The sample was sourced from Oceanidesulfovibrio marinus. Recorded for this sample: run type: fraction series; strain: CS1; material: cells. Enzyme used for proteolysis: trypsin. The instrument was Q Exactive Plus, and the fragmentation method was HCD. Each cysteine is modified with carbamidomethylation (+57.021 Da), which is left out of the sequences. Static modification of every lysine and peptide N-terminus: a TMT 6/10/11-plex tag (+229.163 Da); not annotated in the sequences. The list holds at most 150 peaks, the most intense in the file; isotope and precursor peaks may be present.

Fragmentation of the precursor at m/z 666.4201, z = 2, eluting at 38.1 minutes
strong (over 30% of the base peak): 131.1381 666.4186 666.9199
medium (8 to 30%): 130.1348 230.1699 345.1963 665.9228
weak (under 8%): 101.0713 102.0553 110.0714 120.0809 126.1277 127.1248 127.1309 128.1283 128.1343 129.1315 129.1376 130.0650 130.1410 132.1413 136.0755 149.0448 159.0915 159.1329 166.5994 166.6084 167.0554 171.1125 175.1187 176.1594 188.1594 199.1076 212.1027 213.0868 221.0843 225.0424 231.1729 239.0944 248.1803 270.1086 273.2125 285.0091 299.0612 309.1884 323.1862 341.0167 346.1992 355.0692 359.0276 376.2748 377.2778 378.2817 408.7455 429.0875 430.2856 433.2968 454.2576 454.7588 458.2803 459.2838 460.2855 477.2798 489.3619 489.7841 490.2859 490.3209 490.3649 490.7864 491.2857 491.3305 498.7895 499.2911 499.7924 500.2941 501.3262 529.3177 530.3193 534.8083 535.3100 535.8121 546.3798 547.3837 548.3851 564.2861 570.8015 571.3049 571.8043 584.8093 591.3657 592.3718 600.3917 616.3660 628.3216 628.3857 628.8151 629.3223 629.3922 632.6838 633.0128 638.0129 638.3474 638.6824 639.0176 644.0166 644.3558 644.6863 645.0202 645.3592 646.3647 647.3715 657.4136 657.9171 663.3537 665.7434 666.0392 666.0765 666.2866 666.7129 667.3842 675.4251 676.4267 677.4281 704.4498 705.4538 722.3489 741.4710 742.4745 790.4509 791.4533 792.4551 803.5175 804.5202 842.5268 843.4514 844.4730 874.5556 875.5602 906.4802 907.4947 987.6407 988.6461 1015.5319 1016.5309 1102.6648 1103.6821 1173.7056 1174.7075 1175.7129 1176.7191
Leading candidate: DIAVLTGGK
Certainty: 99%
Formula: C54[13C]8H108N12[15N]2O17 | Precursor error: +2.3 ppm | Explained intensity: 70% | Backbone bonds with an ion: 8 of 8 | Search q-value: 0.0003 | Source protein: Chaperonin GroEL (groL, A0A6P1ZMB9) | Location: 290-298 | Species: Oceanidesulfovibrio marinus | Residues whose order the peaks leave open: none
Interpreted peaks: 126.1277 (reporter), 127.1248 (reporter), 127.1309 (reporter), 128.1283 (reporter), 128.1343 (reporter), 129.1315 (reporter), 129.1376 (reporter), 130.1348 (reporter), 130.1410 (reporter), 131.1381 (reporter), 132.1413 (reporter 13C), 230.1699 (whole tag), 231.1729 (whole tag 13C), 345.1963 (b1+), 346.1992 (b1+ 13C), 376.2748 (y1+), 377.2778 (y1+ 13C), 378.2817 (y1+ 13C2), 430.2856 (a2+), 433.2968 (y2+), 458.2803 (b2+), 459.2838 (b2+ 13C), 460.2855 (b2+ 13C2), 490.3209 (y3+), 501.3262 (a3+), 529.3177 (b3+), 530.3193 (b3+ 13C), 591.3657 (y4+), 592.3718 (y4+ 13C), 600.3917 (a4+), 628.3857 (b4+), 629.3922 (b4+ 13C), 657.4136 (prec-H2O++), 657.9171 (prec-H2O++ 13C), 666.4186 (prec++), 666.9199 (prec++ 13C), 704.4498 (y5+), 705.4538 (y5+ 13C), 741.4710 (b5+), 742.4745 (b5+ 13C), 803.5175 (y6+), 804.5202 (y6+ 13C), 874.5556 (y7+), 875.5602 (y7+ 13C), 987.6407 (y8+), 988.6461 (y8+ 13C)